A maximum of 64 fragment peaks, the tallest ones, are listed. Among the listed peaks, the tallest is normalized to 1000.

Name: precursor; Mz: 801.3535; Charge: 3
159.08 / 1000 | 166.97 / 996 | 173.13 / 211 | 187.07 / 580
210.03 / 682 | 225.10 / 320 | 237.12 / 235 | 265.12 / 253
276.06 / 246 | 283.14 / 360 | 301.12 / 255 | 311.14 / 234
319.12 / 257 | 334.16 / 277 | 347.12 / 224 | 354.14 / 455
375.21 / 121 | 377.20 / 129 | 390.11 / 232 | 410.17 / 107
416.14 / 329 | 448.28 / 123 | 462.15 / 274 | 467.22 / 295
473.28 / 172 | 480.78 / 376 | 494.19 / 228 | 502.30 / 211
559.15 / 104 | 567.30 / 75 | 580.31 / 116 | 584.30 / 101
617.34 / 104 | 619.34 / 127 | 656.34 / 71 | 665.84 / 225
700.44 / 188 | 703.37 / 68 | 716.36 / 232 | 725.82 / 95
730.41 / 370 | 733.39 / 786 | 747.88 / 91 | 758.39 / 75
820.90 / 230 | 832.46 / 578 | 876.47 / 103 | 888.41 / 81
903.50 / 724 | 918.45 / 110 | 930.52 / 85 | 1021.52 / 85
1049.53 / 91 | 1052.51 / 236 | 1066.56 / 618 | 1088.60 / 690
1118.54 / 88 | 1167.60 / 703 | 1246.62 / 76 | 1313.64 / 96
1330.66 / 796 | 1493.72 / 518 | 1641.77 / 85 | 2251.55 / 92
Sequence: DANDC[+57.0215]WFYYTYAVNNKTEK
Estimated confidence: 99%
Could also be: none close
Molecular formula: C108H148N26O35S | Calculated mass: 2401.0321 Da | Precursor error: +2.7 ppm | Matched intensity: 61% | Bonds covered: 13 of 18
Matched peaks: a2 159.08; y11 1330.66; y6 733.39; y8 903.50; y10 1167.60; y9 1066.56; b2 187.07; y7 832.46; y12 1493.72; internal-FY-CO 283.14; b4 416.14; internal-WF 334.16; internal-DC[+57.0215]W 462.15; internal-C[+57.0215]W-CO 319.12; b3 301.12; internal-YT 265.12; internal-DC[+57.0215] 276.06; internal-YT-CO 237.12; internal-FY 311.14; internal-NDC[+57.0215] 390.11; y6-NH3 716.36; y13^2 820.90; internal-C[+57.0215]WF 494.19; y11^2 665.84; internal-C[+57.0215]W 347.12; y3 377.20; y5 619.34; b5-NH3 559.15; y10^2 584.30; y11-NH3 1313.64; y9-NH3 1049.53

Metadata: The sample analysed here came from Salmo salar. Conditions of this sample: material: blood plasma. Proteolytic enzyme: trypsin. Spectrometer: Q Exactive.